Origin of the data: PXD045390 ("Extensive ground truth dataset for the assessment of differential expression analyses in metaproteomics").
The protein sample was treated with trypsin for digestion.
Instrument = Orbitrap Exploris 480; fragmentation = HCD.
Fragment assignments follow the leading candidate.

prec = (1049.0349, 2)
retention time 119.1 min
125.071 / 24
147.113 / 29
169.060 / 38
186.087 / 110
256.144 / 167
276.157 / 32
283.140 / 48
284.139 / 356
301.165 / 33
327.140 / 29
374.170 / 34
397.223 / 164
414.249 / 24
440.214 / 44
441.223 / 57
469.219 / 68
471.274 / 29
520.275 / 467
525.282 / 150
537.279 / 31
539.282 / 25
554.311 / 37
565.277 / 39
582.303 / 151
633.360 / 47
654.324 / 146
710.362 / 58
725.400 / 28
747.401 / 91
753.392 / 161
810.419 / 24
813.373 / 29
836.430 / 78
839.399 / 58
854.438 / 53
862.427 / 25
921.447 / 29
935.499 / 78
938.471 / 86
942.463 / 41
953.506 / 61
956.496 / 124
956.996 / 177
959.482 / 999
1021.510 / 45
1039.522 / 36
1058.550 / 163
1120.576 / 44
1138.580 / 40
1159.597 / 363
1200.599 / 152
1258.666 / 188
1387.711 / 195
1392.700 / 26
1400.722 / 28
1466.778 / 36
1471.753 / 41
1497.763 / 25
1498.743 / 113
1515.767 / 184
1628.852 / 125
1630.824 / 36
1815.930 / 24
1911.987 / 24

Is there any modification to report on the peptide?
No, none.

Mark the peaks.
y1 147.113
y2 276.157
y4 520.275
y5 633.360
y6 747.401
y7 862.427
y8 959.482
y9 1058.550
y10 1159.597
y11 1258.666
y12 1387.711
y13 1515.767
y14 1628.852
y16 1911.987
y16++ 956.496
b2 186.087
b3 283.140
b4 469.219
b5 582.303
b6 710.362
b7 839.399
b8 938.471
b9 1039.522
b10 1138.580
y8-NH3 942.463
y13-H2O 1497.763
y13-NH3 1498.743
b2-NH3 169.060
b5-NH3 565.277
b8-NH3 921.447
b9-H2O 1021.510
b10-H2O 1120.576
a4 441.223
a5 554.311
int(PW-CO) 256.144
int(PW) 284.139
int(PFE) 374.170
int(PWL) 397.223
int(PDNL) 440.214
int(QPWL) 525.282
int(PWLQE) 654.324
int(PWLQEV) 753.392
y16++ M+1 956.996

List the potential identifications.
GQPWLQEVTVPDNLPFEK - 99%

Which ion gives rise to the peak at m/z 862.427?
m/z 862.427 is labelled y7, which refers to the last 7 residues (DNLPFEK), charge 1+.